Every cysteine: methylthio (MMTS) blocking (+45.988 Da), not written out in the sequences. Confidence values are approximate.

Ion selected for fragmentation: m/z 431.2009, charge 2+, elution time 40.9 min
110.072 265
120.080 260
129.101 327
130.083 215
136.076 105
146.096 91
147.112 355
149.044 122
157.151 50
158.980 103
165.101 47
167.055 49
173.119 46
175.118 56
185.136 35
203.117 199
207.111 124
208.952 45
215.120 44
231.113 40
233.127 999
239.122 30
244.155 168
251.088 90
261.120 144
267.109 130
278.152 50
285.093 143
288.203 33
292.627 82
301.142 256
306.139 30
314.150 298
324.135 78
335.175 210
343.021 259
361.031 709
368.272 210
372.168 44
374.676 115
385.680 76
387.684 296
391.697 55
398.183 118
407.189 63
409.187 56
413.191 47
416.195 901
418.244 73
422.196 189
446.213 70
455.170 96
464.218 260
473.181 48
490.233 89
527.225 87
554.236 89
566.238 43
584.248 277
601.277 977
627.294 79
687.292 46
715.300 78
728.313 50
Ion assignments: immonium H 110.07; y1-H2O 129.10; y1 147.11; a2 233.13; y2 278.15; b5^2+ 292.63; y5^2+ 301.14; b3 398.18; y3 407.19; precursor-H2O^2+ 422.20; y4-H2O 446.21; internal-HGEM 455.17; y4 464.22; b5-H2O 566.24; b5 584.25; y5 601.28; a6 687.29; b6 715.30
Candidate sequences:
1) LM[+15.9949]HGEMK: more likely than not
2) LHM[+15.9949]GEMK: less likely

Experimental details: Sample source (organism): Heligmosomoides polygyrus bakeri. Conditions of this sample: material: excretory-secretory products; time: L4 stage (6 days post infection). For digestion, trypsin was used. Recorded on LTQ Orbitrap Elite.